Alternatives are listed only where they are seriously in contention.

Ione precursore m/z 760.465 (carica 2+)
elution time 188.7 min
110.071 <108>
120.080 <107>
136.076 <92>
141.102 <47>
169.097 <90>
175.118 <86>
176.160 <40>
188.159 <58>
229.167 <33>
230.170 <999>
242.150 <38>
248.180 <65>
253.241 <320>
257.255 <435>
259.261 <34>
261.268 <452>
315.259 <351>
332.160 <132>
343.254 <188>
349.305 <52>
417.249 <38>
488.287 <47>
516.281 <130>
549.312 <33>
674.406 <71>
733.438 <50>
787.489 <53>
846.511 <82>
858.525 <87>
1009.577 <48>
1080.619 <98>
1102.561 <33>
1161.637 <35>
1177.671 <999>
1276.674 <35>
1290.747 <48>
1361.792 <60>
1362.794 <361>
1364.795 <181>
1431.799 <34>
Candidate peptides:
  (tmt)-IPAYLAIQFVR, probability 0.99
Modifications: a TMT 6/10/11-plex tag on the N-terminus
Molecular formula: C71[13C]4H119N16[15N]O16
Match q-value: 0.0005
Taxon: Mytilus galloprovincialis
Observed mass: 1518.915 Da
Order not shown by the fragments: Q8-V10
Peak annotations: 120.080 (imm F) | 136.076 (imm Y) | 175.118 (y1) | 230.170 (cleaved tag) | 315.259 (a1) | 332.160 (int. PAY) | 343.254 (b1) | 488.287 (int. IQFV) | 516.281 (int. PAYLA) | 549.312 (y4) | 674.406 (b4) | 733.438 (y6) | 787.489 (b5) | 846.511 (y7) | 858.525 (b6) | 1009.577 (y8) | 1080.619 (y9) | 1177.671 (y10)

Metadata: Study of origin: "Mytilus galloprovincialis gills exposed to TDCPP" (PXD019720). This sample is of Mytilus galloprovincialis origin. The sample: run type: fraction series; material: gills; mixed conditions: control, solvent control (acetone) and TDCPP 10 µg/L at 7 and 28 days; extract: high pH reversed-phase peptide fraction; fraction: fraction 8. The protease used was trypsin. What were the spectra measured on? LTQ Orbitrap Elite.